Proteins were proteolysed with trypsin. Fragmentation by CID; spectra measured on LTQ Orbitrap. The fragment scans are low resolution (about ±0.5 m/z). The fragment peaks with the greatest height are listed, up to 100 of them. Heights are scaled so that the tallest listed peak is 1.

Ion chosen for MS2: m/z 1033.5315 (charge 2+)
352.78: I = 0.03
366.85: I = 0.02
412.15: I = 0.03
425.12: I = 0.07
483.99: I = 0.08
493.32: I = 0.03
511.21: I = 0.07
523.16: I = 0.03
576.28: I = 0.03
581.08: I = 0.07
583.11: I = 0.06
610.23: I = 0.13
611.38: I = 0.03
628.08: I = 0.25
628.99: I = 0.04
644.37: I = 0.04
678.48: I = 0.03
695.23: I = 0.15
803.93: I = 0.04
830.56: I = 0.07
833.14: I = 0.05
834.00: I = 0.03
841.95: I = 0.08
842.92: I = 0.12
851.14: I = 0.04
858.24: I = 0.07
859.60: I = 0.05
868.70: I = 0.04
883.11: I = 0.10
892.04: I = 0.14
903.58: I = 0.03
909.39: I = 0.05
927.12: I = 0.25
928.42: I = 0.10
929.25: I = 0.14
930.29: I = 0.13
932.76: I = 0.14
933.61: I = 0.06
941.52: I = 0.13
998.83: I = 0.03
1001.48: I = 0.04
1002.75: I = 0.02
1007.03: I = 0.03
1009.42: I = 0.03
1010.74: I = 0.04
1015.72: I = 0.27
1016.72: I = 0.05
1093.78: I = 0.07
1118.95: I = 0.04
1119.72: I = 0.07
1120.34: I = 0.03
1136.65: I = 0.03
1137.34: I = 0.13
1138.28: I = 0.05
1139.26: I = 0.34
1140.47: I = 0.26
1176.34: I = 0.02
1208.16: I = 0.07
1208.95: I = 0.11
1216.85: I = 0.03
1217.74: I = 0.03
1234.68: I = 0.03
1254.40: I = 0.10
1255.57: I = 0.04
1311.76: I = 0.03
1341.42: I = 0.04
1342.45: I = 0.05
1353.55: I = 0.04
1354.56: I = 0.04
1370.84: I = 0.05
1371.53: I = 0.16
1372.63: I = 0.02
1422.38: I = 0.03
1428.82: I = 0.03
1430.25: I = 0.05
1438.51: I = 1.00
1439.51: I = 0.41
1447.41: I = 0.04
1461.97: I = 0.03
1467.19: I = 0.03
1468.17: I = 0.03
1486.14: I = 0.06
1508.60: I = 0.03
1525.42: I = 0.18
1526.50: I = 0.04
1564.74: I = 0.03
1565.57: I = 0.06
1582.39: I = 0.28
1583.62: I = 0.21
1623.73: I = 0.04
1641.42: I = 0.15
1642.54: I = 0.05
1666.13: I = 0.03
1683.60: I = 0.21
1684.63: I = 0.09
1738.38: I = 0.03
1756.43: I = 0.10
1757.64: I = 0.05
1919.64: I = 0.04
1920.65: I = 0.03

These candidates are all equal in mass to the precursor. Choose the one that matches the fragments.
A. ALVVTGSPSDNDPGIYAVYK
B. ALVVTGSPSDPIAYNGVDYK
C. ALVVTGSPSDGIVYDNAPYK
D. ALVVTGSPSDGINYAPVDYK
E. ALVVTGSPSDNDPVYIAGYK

B, which is ALVVTGSPSDPIAYNGVDYK. Counting the matched b and y ions gives 15 for A, 25 for B, 15 for C, 17 for D and 16 for E.

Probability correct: 99%
Assigned peaks: 425.12 (y3), 483.99 (b5), 523.16 (b6-H2O), 581.08 (y5), 610.23 (b7-H2O), 611.38 (b7-H2O isotope), 628.08 (b7), 628.99 (b7 isotope), 695.23 (y6), 858.24 (y7), 892.04 (y17++), 927.12 (b10), 929.25 (y8), 941.52 (y18++), 1137.34 (b12), 1138.28 (b12 isotope), 1139.26 (y10), 1254.40 (y11), 1255.57 (y11 isotope), 1341.42 (y12), 1353.55 (b14-H2O), 1354.56 (b14-H2O isotope), 1371.53 (b14), 1372.63 (b14 isotope), 1438.51 (y13), 1439.51 (y13 isotope), 1525.42 (y14), 1526.50 (y14 isotope), 1582.39 (y15), 1641.42 (b17), 1642.54 (b17 isotope), 1683.60 (y16), 1684.63 (y16 isotope), 1756.43 (b18), 1919.64 (b19), 1920.65 (b19 isotope)